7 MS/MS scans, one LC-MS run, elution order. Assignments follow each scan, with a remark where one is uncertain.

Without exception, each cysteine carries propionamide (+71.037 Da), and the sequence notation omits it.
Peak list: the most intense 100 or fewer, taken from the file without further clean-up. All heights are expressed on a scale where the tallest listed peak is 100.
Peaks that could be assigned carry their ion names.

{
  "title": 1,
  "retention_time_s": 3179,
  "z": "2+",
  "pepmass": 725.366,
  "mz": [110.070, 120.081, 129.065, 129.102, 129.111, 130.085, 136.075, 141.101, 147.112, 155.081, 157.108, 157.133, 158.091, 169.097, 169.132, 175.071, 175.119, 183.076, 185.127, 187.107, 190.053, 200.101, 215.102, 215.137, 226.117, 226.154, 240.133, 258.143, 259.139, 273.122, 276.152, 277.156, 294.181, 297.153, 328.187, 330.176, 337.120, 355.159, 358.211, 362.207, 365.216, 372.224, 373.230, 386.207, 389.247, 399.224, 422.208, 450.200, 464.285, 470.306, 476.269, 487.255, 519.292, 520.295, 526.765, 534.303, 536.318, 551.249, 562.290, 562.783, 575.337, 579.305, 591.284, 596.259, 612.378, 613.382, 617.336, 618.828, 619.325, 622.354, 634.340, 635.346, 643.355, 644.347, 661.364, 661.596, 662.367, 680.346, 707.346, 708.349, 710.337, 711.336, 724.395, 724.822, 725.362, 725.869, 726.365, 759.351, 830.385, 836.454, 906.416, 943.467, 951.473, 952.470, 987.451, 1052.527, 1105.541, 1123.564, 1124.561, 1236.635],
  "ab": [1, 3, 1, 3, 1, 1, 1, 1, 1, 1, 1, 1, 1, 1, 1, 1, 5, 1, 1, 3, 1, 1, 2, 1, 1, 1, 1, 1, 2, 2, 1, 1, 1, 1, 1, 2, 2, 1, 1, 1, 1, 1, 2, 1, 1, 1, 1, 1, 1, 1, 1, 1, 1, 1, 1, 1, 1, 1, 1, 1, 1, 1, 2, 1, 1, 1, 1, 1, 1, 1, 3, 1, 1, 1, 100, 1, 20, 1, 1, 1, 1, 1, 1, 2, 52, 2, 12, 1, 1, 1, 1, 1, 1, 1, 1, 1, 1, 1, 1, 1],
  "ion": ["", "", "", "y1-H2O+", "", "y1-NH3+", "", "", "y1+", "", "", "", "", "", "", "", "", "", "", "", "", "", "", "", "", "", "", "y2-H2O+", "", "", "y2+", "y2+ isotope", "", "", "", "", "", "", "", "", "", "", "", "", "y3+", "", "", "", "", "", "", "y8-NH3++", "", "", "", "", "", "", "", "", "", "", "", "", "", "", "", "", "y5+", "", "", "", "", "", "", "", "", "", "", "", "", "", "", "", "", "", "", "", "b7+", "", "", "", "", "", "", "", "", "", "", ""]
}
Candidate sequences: {"KSENKENETLEK isolated at M+1": 0.75}

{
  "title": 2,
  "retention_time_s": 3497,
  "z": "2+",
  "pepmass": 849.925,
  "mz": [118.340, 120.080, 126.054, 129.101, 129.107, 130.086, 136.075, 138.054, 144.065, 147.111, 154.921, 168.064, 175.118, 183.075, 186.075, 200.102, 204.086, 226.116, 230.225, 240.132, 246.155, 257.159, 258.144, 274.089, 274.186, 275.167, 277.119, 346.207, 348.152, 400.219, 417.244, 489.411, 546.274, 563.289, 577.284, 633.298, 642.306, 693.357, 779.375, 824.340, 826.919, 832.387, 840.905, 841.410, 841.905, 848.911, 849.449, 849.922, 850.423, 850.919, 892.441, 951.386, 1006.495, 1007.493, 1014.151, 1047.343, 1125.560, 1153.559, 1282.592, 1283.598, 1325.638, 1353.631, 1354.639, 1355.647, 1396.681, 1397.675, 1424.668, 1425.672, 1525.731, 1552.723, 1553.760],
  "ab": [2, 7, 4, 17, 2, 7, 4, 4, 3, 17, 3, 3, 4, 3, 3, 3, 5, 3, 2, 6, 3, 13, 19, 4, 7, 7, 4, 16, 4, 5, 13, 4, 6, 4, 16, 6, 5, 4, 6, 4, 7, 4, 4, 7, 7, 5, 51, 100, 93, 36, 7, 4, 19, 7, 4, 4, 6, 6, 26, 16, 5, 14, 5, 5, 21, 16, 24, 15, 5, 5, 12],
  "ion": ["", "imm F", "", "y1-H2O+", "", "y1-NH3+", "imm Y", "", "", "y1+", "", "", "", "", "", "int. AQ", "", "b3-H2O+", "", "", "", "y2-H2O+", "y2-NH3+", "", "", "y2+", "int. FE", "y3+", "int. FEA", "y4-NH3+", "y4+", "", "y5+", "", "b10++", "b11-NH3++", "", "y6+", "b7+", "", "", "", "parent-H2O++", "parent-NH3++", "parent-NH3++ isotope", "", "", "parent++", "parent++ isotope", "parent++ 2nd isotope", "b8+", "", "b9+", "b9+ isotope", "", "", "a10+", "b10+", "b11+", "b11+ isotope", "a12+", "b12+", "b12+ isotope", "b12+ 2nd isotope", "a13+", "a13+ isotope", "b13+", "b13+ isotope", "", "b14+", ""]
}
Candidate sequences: {"AATS[Formyl]RYTLNFEAAQK": 0.45, "AATSRYT[Formyl]LNFEAAQK": 0.25, "AAT[Formyl]SRYTLNFEAAQK": 0.10, "[Formyl]-AATSRYTLNFEAAQK": 0.10}

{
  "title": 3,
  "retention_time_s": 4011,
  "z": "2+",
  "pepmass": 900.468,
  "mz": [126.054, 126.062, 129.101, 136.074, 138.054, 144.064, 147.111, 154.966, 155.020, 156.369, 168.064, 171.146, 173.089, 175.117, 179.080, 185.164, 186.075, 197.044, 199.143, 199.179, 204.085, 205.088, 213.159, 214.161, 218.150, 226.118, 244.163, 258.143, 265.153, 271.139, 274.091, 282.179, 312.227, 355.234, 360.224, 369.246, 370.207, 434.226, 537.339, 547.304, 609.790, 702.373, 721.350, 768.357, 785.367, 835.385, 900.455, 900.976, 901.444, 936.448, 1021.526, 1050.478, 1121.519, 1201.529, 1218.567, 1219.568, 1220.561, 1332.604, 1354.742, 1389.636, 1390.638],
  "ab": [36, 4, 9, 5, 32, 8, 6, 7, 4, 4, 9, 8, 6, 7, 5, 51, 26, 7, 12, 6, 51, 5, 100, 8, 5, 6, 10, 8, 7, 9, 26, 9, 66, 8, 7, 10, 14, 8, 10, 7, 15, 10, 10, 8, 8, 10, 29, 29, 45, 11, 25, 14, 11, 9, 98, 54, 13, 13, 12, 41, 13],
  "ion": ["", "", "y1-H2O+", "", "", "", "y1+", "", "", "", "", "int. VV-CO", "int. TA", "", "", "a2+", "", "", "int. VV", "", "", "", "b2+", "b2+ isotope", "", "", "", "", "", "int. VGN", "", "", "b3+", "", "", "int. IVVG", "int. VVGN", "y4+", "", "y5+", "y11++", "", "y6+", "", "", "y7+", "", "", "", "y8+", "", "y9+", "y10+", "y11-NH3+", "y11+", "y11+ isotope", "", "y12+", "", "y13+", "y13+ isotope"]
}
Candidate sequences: {"VIVVGNPANTNCLTAS[Formyl]K": 0.60, "VIVVGNPANTNCLT[Formyl]ASK": 0.25}

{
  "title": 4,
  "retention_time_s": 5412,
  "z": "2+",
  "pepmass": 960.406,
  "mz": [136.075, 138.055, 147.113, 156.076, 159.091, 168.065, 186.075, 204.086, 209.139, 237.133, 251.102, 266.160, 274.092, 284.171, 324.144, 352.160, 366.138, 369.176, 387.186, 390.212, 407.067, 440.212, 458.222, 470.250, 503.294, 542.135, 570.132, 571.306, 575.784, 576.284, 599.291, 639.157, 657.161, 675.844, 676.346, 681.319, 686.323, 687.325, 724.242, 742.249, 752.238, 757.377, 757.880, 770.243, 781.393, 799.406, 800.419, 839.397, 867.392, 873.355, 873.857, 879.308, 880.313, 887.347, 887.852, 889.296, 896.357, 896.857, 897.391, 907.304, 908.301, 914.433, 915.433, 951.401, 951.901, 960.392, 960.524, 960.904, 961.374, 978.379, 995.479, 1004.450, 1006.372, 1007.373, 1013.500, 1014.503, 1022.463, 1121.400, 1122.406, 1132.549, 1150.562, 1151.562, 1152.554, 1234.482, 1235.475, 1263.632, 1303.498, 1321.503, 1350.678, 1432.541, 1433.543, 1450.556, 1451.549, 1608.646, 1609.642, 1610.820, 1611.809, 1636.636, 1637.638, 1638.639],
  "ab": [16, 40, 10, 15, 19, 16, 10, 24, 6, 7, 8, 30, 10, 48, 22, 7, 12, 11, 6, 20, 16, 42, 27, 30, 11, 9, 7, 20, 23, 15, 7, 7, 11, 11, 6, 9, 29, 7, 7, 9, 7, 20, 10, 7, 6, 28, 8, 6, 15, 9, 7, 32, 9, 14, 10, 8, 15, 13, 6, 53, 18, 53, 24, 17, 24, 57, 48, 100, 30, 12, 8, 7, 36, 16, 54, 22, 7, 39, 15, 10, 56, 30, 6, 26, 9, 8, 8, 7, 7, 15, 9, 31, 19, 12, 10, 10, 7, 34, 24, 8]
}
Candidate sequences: unassigned

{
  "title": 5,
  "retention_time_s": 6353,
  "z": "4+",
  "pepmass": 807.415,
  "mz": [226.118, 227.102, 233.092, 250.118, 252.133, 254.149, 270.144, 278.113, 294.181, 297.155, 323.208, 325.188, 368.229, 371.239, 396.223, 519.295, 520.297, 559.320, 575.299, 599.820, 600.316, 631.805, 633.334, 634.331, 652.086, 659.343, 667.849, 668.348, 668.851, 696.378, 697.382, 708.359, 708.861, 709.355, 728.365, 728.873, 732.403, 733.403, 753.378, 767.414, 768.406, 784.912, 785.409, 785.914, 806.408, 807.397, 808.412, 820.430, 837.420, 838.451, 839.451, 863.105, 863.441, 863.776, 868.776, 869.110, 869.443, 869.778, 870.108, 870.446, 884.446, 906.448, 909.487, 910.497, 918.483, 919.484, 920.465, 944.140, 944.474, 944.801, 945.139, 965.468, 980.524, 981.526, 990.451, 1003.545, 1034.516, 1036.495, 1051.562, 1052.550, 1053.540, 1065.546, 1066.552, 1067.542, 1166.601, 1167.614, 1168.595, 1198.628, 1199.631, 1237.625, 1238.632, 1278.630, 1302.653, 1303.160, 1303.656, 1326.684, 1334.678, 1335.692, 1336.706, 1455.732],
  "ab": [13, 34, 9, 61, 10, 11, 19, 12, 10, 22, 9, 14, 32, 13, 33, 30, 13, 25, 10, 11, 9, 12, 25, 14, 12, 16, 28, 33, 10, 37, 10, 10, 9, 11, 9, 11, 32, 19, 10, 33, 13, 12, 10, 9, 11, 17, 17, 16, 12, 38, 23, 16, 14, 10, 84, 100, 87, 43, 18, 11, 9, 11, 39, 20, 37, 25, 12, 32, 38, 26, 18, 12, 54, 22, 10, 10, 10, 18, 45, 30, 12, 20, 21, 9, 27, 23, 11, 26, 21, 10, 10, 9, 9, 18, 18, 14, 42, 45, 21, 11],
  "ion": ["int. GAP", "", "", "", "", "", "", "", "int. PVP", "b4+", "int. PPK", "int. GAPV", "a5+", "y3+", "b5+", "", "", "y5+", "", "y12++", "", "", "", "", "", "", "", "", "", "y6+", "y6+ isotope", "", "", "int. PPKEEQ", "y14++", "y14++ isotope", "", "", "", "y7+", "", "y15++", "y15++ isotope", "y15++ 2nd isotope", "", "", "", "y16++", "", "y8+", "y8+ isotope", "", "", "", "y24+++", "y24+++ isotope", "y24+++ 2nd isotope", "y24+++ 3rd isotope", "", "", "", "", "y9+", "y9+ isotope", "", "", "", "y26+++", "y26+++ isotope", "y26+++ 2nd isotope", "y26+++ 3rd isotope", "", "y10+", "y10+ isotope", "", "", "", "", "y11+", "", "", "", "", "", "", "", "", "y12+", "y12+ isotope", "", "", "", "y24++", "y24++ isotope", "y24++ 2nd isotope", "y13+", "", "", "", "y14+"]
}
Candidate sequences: {"AGAPVPEPPKEEQQQALEQFAAAAAHSTPVR isolated at M+1": 0.85}
Modified residues: none | Monoisotopic mass: 3224.6214 Da

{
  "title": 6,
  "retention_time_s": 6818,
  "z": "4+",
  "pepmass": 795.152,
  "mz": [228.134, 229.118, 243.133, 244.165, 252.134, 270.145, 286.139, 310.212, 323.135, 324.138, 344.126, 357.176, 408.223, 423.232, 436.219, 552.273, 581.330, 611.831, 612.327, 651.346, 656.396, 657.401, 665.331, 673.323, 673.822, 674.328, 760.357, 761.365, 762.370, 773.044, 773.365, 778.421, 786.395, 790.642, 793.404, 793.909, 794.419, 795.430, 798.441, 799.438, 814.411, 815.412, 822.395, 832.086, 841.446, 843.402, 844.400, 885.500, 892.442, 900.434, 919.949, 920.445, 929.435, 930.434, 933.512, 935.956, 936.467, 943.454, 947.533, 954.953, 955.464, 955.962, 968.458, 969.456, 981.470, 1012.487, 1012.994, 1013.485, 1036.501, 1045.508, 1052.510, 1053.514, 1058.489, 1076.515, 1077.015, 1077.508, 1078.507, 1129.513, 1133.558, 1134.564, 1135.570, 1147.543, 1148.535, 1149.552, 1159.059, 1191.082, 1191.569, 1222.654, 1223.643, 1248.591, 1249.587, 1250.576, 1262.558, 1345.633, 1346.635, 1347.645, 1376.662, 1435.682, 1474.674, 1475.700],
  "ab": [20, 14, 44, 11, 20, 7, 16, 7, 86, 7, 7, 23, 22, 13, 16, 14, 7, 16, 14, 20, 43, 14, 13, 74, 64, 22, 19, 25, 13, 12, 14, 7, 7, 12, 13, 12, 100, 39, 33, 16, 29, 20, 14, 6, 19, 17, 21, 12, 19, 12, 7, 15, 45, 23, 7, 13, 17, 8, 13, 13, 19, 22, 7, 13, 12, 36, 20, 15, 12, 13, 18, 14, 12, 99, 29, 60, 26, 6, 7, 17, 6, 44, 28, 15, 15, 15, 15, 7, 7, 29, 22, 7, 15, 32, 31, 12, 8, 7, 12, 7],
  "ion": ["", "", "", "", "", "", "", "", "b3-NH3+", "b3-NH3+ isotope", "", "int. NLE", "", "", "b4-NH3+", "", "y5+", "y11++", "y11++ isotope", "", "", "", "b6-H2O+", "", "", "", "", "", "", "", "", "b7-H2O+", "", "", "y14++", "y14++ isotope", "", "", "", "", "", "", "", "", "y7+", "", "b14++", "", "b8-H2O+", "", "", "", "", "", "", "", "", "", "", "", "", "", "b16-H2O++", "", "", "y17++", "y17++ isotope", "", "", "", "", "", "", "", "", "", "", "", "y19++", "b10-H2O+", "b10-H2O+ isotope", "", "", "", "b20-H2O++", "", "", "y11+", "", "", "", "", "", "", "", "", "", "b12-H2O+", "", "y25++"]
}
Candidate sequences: {"QPNLETINLEWDHPEHPNGIM[Oxidation]IGYTLK isolated at M+2": 0.90}
Modified residues: oxidation on M21 | Monoisotopic mass: 3174.5444 Da | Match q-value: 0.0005

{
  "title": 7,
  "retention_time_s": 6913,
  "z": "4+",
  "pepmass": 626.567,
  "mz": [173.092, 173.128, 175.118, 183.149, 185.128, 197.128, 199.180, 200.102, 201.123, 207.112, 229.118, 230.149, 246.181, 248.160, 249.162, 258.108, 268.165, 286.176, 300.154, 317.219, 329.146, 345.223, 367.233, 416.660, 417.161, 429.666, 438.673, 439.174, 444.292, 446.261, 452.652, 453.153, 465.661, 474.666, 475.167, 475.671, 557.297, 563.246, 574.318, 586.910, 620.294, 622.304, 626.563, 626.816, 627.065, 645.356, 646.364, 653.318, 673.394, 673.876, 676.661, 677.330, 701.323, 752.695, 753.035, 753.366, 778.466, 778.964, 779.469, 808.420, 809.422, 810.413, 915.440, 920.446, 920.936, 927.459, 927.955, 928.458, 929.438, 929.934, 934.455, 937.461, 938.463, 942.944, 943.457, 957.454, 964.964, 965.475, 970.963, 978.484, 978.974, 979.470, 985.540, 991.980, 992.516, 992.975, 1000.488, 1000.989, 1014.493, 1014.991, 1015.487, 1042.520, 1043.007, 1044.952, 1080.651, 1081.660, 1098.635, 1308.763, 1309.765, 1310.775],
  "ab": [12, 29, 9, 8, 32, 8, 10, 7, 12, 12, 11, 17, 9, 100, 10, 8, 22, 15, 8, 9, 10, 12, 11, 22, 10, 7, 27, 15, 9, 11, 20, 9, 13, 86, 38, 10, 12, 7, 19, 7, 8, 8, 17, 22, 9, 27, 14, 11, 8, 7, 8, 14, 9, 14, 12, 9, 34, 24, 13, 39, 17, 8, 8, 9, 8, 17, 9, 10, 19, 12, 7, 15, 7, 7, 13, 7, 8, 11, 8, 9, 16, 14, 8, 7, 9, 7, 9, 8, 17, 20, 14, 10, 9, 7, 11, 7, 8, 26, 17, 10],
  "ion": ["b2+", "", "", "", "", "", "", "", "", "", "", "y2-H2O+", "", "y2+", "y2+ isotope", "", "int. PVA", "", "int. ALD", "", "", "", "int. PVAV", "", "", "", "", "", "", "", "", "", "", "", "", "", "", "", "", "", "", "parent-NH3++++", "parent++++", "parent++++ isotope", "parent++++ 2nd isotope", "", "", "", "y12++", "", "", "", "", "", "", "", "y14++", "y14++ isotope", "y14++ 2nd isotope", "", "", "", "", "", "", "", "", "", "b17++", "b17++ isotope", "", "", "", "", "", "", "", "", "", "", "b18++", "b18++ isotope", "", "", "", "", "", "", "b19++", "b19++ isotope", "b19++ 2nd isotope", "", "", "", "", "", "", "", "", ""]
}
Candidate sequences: {"TATESFASDPILYRPVAVALDTK with a potassium ion in place of a proton (+37.956 Da) (unlocalised)": 0.40}

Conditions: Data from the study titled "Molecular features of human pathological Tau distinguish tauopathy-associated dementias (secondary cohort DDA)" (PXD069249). The sample comes from Homo sapiens. Pathological Tau was isolated from post-mortem brain tissue of people with different tauopathies to find disease-specific molecular features. This subset compares progressive supranuclear palsy, corticobasal degeneration and Pick's disease in one brain region (Brodmann area 39). Experimental condition: material: brain tissue, Brodmann area 39; extract: sarkosyl-insoluble fraction; clinical group: corticobasal degeneration. The protease here was trypsin. Peptides were fragmented with HCD and the spectra were recorded on Q Exactive HF.